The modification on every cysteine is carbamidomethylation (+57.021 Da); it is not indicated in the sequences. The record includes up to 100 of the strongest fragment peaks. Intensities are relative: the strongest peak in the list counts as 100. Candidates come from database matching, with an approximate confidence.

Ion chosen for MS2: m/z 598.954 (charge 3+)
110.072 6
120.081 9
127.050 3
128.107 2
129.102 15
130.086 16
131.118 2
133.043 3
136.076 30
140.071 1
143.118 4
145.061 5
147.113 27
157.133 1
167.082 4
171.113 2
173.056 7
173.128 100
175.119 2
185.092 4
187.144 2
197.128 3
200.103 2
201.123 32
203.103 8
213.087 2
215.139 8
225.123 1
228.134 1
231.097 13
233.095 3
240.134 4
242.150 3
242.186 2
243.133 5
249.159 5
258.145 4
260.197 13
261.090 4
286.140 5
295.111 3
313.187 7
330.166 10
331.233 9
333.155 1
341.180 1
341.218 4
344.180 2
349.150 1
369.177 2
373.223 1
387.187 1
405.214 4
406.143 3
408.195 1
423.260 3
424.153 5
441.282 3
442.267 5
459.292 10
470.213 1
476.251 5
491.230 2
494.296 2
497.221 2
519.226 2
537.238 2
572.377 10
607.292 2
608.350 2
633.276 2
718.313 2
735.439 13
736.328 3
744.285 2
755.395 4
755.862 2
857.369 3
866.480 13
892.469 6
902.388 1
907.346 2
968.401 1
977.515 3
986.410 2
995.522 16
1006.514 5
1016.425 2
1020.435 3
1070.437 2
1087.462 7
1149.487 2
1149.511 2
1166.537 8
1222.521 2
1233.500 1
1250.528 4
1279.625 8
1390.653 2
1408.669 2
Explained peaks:
- y1 +K, 147.113
- y2 +I, 260.197
- y3 +Y, 423.260
- y4 +A, 494.296
- y7 +HFN, 892.469
- y8 +N, 1006.514
- y9 +C, 1166.537
- y10 +L, 1279.625
- y11 +E, 1408.669
- b2 +DG, 173.056
- b3 +L, 286.140
- b4 +T, 387.187
- y1-H2O, 129.102
- y1-NH3, 130.086
- y2-H2O, 242.186
- y9-NH3, 1149.511
- y11-H2O, 1390.653
- b4-H2O, 369.177
- a2, 145.061
- a3, 258.145
- internal FNA, 333.155
- internal LTE, 344.180
- internal NAY, 349.150
- internal HFNA, 470.213
- immonium H, 110.072
- immonium F, 120.081
- immonium C(cam), 133.043
- immonium Y, 136.076
Best hit: DGLTELCNHFNAYIK
Est. probability: 99%
Monoisotopic mass: 1793.8407 Da; Precursor neutral mass: 1793.840 Da; Residues whose order the peaks leave open: D1-G2, H9-N11

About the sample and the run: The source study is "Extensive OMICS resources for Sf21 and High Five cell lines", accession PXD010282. The study's record names Spodoptera frugiperda and Trichoplusia ni. Sample conditions: strain: Sf21; material: cells; extract: tryptic peptides, high pH reversed-phase prefractionated; method: MaxQuant Andromeda peak list, HCD FTMS. Proteins were cut into peptides with trypsin. Charge deconvolution was applied to those fragments whose charge was readable.